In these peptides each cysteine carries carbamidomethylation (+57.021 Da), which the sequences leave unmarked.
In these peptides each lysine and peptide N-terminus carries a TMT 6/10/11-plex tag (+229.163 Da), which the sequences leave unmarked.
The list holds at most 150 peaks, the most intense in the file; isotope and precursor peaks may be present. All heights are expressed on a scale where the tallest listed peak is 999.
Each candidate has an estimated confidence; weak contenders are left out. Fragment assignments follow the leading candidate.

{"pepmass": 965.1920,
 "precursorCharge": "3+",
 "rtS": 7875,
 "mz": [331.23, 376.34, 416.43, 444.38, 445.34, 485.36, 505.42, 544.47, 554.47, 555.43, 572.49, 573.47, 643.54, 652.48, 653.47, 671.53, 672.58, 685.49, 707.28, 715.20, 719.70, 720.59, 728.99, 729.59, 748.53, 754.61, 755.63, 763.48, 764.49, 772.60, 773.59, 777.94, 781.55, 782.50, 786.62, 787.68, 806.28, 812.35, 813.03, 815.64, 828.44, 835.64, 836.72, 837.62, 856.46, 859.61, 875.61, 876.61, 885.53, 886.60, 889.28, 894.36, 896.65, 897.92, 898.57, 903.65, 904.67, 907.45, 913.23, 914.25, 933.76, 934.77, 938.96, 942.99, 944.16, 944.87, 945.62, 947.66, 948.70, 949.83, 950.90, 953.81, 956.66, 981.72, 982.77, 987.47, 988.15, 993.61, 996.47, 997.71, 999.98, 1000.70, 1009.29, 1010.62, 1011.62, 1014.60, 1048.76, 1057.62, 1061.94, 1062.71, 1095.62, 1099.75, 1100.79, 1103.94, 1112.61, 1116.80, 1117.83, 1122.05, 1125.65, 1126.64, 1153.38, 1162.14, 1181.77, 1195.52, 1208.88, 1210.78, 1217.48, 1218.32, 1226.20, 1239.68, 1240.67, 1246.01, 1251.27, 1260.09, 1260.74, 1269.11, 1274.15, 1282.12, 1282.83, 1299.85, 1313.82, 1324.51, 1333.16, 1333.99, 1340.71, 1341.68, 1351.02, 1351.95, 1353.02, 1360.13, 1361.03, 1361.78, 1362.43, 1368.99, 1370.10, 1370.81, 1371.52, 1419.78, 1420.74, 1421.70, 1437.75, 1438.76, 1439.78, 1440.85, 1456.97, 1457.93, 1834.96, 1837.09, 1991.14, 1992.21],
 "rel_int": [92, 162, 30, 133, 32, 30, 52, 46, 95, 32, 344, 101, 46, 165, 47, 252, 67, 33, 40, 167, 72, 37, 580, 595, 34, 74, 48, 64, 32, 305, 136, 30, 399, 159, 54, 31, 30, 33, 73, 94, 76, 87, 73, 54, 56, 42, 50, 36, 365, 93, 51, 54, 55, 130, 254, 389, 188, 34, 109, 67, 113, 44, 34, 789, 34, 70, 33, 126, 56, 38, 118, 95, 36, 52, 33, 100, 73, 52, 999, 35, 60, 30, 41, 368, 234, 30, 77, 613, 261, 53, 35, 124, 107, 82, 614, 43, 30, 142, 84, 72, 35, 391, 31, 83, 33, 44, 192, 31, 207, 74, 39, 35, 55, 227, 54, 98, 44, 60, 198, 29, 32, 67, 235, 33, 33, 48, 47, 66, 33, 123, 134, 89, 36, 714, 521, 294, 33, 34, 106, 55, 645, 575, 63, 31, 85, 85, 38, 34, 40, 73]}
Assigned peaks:
y1: 376.34
y2: 505.42
y3: 652.48
y4: 781.55
y5: 896.65
y6: 1010.62
y7: 1125.65
y8: 1239.68
y9: 1340.71
y10: 1437.75
y11++: 897.92
y12++: 947.66
y13: 1991.14
y13++: 996.47
y14++: 1061.94
b1: 331.23
b2: 444.38
b3: 572.49
b4: 671.53
b5: 772.60
b6: 903.65
b7: 1000.70
b8: 1099.75
b9: 1456.97
b9++: 728.99
b13++: 942.99
b16++: 1122.05
b17++: 1195.52
b18++: 1260.09
y4-H2O: 763.48
y6-NH3: 993.61
y10-H2O: 1419.78
y10-NH3: 1420.74
b3-H2O: 554.47
b5-H2O: 754.61
b13-H2O++: 933.76
a2: 416.43
a3: 544.47
a4: 643.54
b2 isotope: 445.34
b3 isotope: 573.47
b4 isotope: 672.58
b5 isotope: 773.59
y4 isotope: 782.50
b6 isotope: 904.67
y6 isotope: 1011.62
b8 isotope: 1100.79
y7 isotope: 1126.64
y8 isotope: 1240.67
y10-NH3 isotope: 1421.70
y10 isotope: 1438.76
b9 isotope: 1457.93
Peptide call: TLQVTMPVKPTNDNDEFEK
Probability correct: 99%
Modified residues: only the fixed ones; Calculated mass: 2892.5511 Da; Precursor error: +1.0 ppm; Protein match: Tudor domain-containing protein 3 (TDRD3, Q9H7E2); Taxon: Homo sapiens

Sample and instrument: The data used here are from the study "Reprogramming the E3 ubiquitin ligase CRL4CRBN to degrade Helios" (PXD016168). The specimen is from Homo sapiens. The sample: run type: fraction series; strain: Jurkat; material: cells; health: T-cell acute lymphoblastic leukemia cell line; time: 4 hours; tmt channels: vehicle (DMSO) x3, ALV1 1 µM, ALV2 1 µM; fraction: 17. Digestion: trypsin. Spectra from Orbitrap Fusion Lumos, fragmentation method CID. Low-resolution MS/MS; allow 0.5 m/z on fragment masses.